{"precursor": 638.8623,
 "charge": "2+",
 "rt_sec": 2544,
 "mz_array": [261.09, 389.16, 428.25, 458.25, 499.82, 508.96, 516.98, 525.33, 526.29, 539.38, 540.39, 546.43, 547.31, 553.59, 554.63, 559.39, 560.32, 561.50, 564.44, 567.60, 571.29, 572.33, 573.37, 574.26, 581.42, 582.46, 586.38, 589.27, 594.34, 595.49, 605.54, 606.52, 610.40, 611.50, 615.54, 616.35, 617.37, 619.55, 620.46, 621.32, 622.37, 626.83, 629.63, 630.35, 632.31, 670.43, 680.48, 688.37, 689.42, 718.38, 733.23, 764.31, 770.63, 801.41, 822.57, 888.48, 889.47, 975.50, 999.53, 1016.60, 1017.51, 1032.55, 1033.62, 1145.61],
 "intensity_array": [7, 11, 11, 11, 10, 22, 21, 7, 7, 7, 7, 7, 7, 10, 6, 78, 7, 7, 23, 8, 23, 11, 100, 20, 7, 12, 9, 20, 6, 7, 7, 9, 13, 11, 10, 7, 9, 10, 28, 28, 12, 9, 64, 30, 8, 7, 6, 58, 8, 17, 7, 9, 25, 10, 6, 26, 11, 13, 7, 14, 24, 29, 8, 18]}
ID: LFQSIEKEGIL - very strong
Modifications: none; Elemental formula: C59H97N13O18; Observed mass: 1275.710 Da; Peptide ends: one end was not made by the enzyme; Order not shown by the fragments: K7-E8
Labelled peaks: {"b2": 261.09, "b3": 389.16, "b4-H2O": 458.25, "y9++": 508.96, "b9++": 516.98, "y5": 559.39, "y5 isotope": 560.32, "b5-H2O": 571.29, "b10++ or y10-H2O++": 573.37, "y10++": 582.46, "b5": 589.27, "parent-H2O++": 629.63, "y6-H2O": 670.43, "y6": 688.37, "y6 isotope": 689.42, "b6": 718.38, "y7": 801.41, "y8": 888.48, "y8 isotope": 889.47, "b8": 975.50, "y9-NH3": 999.53, "y9": 1016.60, "b9": 1032.55, "b9 isotope": 1033.62, "b10": 1145.61}

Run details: Conditions of this sample: run type: standard; material: synthetic tryptic peptide pool. How were the spectra acquired? On Orbitrap Fusion ETD, using CID. Fragment masses are of low resolution, good to about 0.5 m/z. Source: synthetic peptides.